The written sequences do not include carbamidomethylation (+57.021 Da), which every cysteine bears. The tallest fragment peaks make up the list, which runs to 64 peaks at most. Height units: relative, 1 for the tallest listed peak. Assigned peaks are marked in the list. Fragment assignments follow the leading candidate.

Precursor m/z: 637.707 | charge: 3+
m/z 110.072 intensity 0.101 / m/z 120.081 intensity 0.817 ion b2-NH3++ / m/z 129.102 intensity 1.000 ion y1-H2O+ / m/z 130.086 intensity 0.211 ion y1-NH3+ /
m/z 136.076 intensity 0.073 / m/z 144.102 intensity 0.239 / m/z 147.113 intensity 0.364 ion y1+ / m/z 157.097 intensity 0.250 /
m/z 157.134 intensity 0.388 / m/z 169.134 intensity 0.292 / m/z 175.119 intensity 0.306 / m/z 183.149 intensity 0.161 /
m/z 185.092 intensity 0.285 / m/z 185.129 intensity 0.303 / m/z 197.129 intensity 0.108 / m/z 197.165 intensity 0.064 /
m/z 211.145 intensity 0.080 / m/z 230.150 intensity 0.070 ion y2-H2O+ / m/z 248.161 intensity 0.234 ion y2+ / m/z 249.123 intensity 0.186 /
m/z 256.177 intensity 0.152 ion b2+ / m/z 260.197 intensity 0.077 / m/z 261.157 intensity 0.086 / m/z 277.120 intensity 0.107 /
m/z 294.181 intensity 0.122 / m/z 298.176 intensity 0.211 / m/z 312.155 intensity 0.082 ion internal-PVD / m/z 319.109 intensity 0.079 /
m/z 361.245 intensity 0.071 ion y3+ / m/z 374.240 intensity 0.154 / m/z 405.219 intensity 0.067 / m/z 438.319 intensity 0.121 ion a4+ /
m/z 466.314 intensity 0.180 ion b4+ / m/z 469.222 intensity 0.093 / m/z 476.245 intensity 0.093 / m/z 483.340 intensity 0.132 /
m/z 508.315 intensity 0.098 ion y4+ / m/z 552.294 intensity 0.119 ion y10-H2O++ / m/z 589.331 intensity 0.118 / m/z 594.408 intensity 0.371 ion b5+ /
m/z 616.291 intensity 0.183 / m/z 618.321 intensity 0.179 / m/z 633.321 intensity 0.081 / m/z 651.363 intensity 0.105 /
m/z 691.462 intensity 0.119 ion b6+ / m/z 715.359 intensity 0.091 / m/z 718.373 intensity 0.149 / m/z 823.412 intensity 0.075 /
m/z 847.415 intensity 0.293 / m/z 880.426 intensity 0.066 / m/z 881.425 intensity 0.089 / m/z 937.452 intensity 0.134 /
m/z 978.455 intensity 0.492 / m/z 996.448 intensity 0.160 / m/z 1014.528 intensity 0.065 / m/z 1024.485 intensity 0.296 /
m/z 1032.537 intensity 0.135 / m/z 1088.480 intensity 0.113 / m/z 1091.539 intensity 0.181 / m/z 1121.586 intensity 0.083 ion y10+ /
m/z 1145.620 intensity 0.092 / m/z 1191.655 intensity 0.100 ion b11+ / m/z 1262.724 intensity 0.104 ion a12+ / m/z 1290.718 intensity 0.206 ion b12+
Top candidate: RVPLKPVDGDNVIFITK
Match confidence: 99%
Calculated monoisotopic mass: 1910.0989 Da
Explained intensity: 39%
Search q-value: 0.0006
Observed mass: 1910.099 Da

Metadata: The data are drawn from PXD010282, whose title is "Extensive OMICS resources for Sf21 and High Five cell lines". The study's record names Spodoptera frugiperda and Trichoplusia ni. Sample conditions: strain: Sf21; material: cells; extract: tryptic peptides, high pH reversed-phase prefractionated; method: MaxQuant Andromeda peak list, HCD FTMS. Cleavage enzyme: trypsin. Processing: isotope clusters collapsed and converted to charge 1; other peaks left as measured.